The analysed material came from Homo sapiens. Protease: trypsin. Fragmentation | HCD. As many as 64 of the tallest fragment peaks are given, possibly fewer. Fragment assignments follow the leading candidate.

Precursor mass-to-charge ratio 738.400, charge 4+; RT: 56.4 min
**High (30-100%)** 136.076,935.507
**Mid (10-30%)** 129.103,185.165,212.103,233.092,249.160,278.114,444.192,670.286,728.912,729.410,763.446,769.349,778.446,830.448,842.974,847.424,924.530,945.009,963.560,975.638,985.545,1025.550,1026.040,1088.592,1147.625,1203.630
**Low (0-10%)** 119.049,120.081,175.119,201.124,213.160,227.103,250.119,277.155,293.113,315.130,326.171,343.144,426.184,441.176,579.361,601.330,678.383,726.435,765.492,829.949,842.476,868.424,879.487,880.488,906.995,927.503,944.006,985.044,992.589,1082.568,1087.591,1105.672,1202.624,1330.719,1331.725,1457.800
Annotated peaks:
175.119 → y1
763.446 → y6
992.589 → y8
1105.672 → y9
678.383 → y11++
728.912 → y12++
778.446 → y13++
842.476 → y14++
906.995 → y15++
935.507 → y16++
985.044 → y17++
1147.625 → y20++
213.160 → b2
185.165 → a2
315.130 → internal GEQ
326.171 → internal PEV
343.144 → internal PNM
444.192 → internal PNMT
670.286 → internal PNMTPE
120.081 → immonium F
136.076 → immonium Y
729.410 → y12++ isotope
842.974 → y14++ isotope
985.545 → y17++ isotope
Likeliest peptide: LVPNMTPEVVGEQVTSYLTKKFAELR with an M+1 precursor
Probability correct: 90%
Formula: C133H217N33O40S | Calculated mass: 2948.5681 Da | Organism: Homo sapiens | Neutral mass: 2949.571 Da (M+1 peak) | Order taken from the database: L1-V2, P3-T6, P7-V9, S16-Y17, T19-K20, K21-L25